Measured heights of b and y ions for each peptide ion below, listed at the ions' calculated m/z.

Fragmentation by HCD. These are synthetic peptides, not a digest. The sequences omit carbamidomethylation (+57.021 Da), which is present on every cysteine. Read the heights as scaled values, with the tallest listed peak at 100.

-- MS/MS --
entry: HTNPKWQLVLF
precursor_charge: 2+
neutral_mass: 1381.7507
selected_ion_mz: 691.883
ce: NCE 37
166.09 (22) y1
239.11 (100) b2
279.17 (48) y2
353.16 (64) b3
382.70 (14) b6++
446.72 (24) b7++
450.21 (4) b4
503.27 (30) b8++
552.80 (5) b9++
578.30 (27) b5
764.38 (6) b6
892.44 (30) b7
1005.53 (24) b8
1104.59 (13) b9

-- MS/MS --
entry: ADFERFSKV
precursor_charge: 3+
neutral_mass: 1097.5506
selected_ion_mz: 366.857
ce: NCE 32
118.09 (100) y1
187.07 (75) b2
246.18 (47) y2
333.21 (11) y3
383.22 (17) y6++
456.75 (58) y7++
480.28 (14) y4
514.26 (35) y8++
636.38 (51) y5
765.43 (83) y6

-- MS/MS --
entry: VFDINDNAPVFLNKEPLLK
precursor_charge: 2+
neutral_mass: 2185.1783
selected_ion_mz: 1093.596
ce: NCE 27
147.11 (7) y1
247.14 (8) b2
260.20 (13) y2
362.17 (50) b3
373.28 (3) y3
470.33 (56) y4
475.26 (9) b4
589.30 (4) b5
599.38 (11) y5
649.40 (6) y11++
684.92 (3) y12++
704.33 (8) b6
727.47 (8) y6
741.94 (7) y13++
799.45 (6) y14++
818.37 (4) b7
841.51 (21) y7
856.47 (19) y15++
889.41 (26) b8
913.01 (17) y16++
954.60 (15) y8
970.53 (19) y17++
1044.06 (7) y18++
1101.67 (19) y9
1200.74 (4) y10
1232.59 (4) b11
1297.79 (100) y11
1368.82 (19) y12
1482.87 (15) y13
1597.89 (11) y14
1711.94 (17) y15
1716.86 (15) b15

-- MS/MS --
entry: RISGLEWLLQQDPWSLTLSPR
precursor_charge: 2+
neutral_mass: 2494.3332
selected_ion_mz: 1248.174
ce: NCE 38
175.12 (6) y1
270.19 (2) b2
272.17 (10) y2
357.22 (1) b3
359.20 (5) y3
414.25 (1) b4
472.29 (3) y4
527.33 (3) b5
573.34 (3) y5
656.37 (14) b6
686.42 (1) y6
773.45 (2) y7
842.45 (3) b7
955.54 (5) b8
1056.58 (100) y9
1068.62 (6) b9
1171.61 (2) y10
1196.68 (5) b10
1299.67 (2) y11
1324.74 (4) b11
1427.73 (1) y12
1439.76 (55) b12
1540.81 (2) y13

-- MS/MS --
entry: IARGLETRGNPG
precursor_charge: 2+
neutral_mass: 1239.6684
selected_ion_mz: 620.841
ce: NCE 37
173.09 (100) y2
185.13 (13) b2
287.14 (2) y3
341.23 (22) b3
398.25 (5) b4
449.27 (19) b8++
477.78 (7) b9++
500.26 (5) y5
511.34 (6) b5
528.78 (12) y10++
534.80 (33) b10++
564.30 (14) y11++
583.33 (8) b11++
601.31 (51) y6
640.38 (44) b6
730.35 (18) y7
741.43 (8) b7
843.43 (12) y8
897.53 (1) b8
900.45 (75) y9
954.55 (10) b9
1068.59 (1) b10

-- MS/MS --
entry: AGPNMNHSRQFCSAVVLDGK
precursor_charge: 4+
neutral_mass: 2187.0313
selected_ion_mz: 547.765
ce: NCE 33
129.07 (25) b2
147.11 (23) y1
204.13 (100) y2
226.12 (2) b3
266.16 (7) y5++
315.69 (2) y6++
319.16 (68) y3
432.25 (76) y4
483.22 (8) b9++
531.31 (93) y5
620.79 (9) b11++
630.38 (50) y6
654.98 (12) y17+++
687.33 (23) y18+++
700.80 (16) b12++
706.34 (24) y19+++
722.30 (10) b7
733.87 (12) y13++
744.32 (47) b13++
779.84 (31) b14++
788.45 (12) y8
802.40 (12) y14++
829.37 (10) b15++
859.43 (10) y15++
924.95 (11) y16++
965.44 (3) b9
981.97 (12) y17++

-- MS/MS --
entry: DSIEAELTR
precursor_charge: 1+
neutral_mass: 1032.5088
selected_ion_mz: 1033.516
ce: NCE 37
175.12 (90) y1
203.07 (13) b2
276.17 (21) y2
316.15 (33) b3
389.25 (50) y3
445.19 (53) b4
516.23 (29) b5
518.29 (9) y4
589.33 (73) y5
645.27 (17) b6
718.37 (6) y6
758.36 (2) b7
831.46 (4) y7
918.49 (100) y8

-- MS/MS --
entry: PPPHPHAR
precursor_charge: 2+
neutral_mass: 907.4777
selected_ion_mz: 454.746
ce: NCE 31
175.12 (6) y1
195.11 (8) b2
240.64 (2) y4++
309.17 (20) y5++
332.17 (2) b6++
357.69 (21) y6++
383.21 (2) y3
406.22 (100) y7++
429.22 (4) b4
480.27 (31) y4
617.33 (7) y5
714.38 (44) y6
811.43 (13) y7